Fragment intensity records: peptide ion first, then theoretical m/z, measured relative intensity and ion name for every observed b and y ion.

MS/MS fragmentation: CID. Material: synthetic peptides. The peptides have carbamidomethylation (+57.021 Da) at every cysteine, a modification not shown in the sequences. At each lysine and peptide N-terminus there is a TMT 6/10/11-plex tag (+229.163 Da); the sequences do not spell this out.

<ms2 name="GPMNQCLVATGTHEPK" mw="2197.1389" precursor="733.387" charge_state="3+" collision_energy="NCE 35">
<mz>287.192 370.219 376.276 420.742 449.253 473.328 499.777 515.285 535.296 584.830 602.371 629.328 641.372 721.387 739.430 757.386 785.416 798.895 840.478 842.438 863.416 897.499 911.943 917.417 956.485 998.547 1030.501 1069.584 1129.570 1168.652 1200.607 1301.654 1358.676 1441.767 1459.724</mz>
<intensity>19 113 207 38 38 999 94 151 94 151 226 75 38 377 57 38 113 113 75 38 792 151 75 94 38 113 113 113 151 38 94 57 38 19 75</intensity>
<label>"b1" "y4 2+" "y1" "y5 2+" "y6 2+" "y2" "y7 2+" "b3" "y8 2+" "y9 2+" "y3" "b4" "y10 2+" "y11 2+" "y4" "b5" "y12 2+" "b13 2+" "y5" "y13 2+" "b14 2+" "y6" "b15 2+" "b6" "y15 2+" "y7" "b7" "y8" "b8" "y9" "b9" "b10" "b11" "y11" "b12"</label>
</ms2>

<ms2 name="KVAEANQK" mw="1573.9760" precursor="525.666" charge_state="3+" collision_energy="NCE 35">
<mz>252.671 294.218 309.692 343.752 345.211 376.276 379.270 409.732 443.792 445.251 479.310 494.785 504.334 536.332 587.428 600.361 618.377 686.497 689.414 757.534 818.457 886.576 889.494 957.613 988.562 1071.656 1199.715</mz>
<intensity>20 200 10 210 40 320 380 40 999 100 519 70 330 270 100 240 280 60 360 140 150 60 110 40 40 20 20</intensity>
<label>"y2 2+" "b1 2+" "y3 2+" "b2 2+" "y4 2+" "y1" "b3 2+" "y5 2+" "b4 2+" "y6 2+" "b5 2+" "y7 2+" "y2" "b6 2+" "b1" "b7 2+" "y3" "b2" "y4" "b3" "y5" "b4" "y6" "b5" "y7" "b6" "b7"</label>
</ms2>

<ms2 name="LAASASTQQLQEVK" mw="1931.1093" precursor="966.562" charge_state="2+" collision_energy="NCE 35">
<mz>343.254 376.276 414.291 475.344 485.328 572.361 604.387 643.398 724.401 730.430 732.445 795.438 831.477 845.529 959.536 973.588 1087.594 1101.646 1200.679 1202.694 1289.726 1328.737 1360.763 1447.795 1457.780 1518.833 1556.848 1589.870</mz>
<intensity>460 909 639 739 699 699 569 679 10 539 679 40 310 679 130 280 709 390 619 579 999 500 500 759 709 529 839 659</intensity>
<label>"b1" "y1" "b2" "y2" "b3" "b4" "y3" "b5" "y11 2+" "b6" "y4" "y13 2+" "b7" "y5" "b8" "y6" "b9" "y7" "b10" "y8" "y9" "b11" "y10" "y11" "b12" "y12" "b13" "y13"</label>
</ms2>

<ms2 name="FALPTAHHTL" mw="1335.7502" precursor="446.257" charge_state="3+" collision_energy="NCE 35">
<mz>233.150 254.137 289.656 370.208 377.239 388.706 448.276 484.282 507.267 552.811 561.360 578.305 603.335 679.352 759.460 776.405</mz>
<intensity>61 20 41 61 204 571 61 41 122 163 999 122 306 122 82 122</intensity>
<label>"y2" "y4 2+" "y5 2+" "y3" "b1" "y7 2+" "b2" "b7 2+" "y4" "b8 2+" "b3" "y5" "b9 2+" "y6" "b5" "y7"</label>
</ms2>

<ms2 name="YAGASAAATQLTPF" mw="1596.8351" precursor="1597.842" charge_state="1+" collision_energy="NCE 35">
<mz>464.271 521.292 592.329 679.361 750.398 821.435 892.473 993.520 1077.557 1121.579 1234.663 1335.711 1432.763</mz>
<intensity>10 30 50 80 130 230 240 160 20 310 480 999 10</intensity>
<label>"b2" "b3" "b4" "b5" "b6" "b7" "b8" "b9" "y11" "b10" "b11" "b12" "b13"</label>
</ms2>

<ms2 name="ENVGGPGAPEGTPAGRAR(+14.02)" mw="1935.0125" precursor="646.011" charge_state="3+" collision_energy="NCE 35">
<mz>189.135 260.172 321.196 359.213 371.720 400.230 473.294 513.278 544.331 548.797 572.324 577.307 625.834 629.346 641.384 654.344 682.855 686.367 742.432 783.420 789.411 799.453 838.931 840.441 874.450 911.478 928.496 1008.531 1025.549 1137.574 1194.595 1295.643</mz>
<intensity>40 20 300 120 40 739 210 659 130 100 220 40 320 270 90 30 490 689 40 40 500 130 220 380 250 999 30 200 160 300 30 50</intensity>
<label>"y1" "y2" "y6 2+" "b1" "y7 2+" "y8 2+" "y4" "y10 2+" "y5" "y11 2+" "b3" "y12 2+" "y13 2+" "b4" "y6" "y14 2+" "y15 2+" "b5" "y7" "b6" "y17 2+" "y8" "b16 2+" "b7" "b17 2+" "b8" "y9" "b9" "y10" "b10" "b11" "b12"</label>
</ms2>

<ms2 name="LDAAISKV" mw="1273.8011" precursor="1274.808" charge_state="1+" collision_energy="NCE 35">
<mz>458.281 475.344 529.318 562.376 600.355 675.460 713.440 746.497 800.472 817.534 932.561 1157.729</mz>
<intensity>240 80 130 280 350 150 330 90 130 999 220 799</intensity>
<label>"b2" "y2" "b3" "y3" "b4" "y4" "b5" "y5" "b6" "y6" "y7" "b7"</label>
</ms2>